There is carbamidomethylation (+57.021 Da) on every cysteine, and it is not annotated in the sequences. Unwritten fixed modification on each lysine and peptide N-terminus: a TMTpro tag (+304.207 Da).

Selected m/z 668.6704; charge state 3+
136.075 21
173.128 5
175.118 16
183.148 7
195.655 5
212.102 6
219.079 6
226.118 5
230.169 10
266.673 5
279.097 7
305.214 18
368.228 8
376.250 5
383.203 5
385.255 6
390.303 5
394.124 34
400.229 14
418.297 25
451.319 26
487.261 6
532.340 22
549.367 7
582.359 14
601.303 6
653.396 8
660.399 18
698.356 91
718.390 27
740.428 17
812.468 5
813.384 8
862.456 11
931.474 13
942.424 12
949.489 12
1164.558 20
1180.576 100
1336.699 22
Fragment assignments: 175.118 = y1, 212.102 = int. PN, 226.118 = int. PAG, 305.214 = cleaved tag, 383.203 = y4-NH3, 390.303 = a1, 400.229 = y4, 418.297 = b1, 487.261 = y5, 532.340 = b2, 601.303 = y6, 660.399 = b3, 698.356 = y7, 813.384 = y8, 862.456 = b5, 931.474 = b6-H2O, 942.424 = y9, 949.489 = b6
Leading candidate: LNQSDSIEDPNSPAGR
Match confidence: 99%
Chemical formula: C76[13C]7H135N23[15N]2O32
Theoretical neutral mass: 2002.9881 Da
Precursor error: +0.7 ppm
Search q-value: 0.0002
Protein: Protein Hook homolog 3 (Hook3, Q8BUK6)
Location: 227-242
Observed mass: 2002.989 Da

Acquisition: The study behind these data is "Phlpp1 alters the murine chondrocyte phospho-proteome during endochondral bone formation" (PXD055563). Taxon: Mus musculus. Sample conditions: material: chondrocytes; extract: total protein (unenriched); fraction: 03. Cleavage enzyme: trypsin. Measurements were performed with Orbitrap Fusion Lumos as the instrument.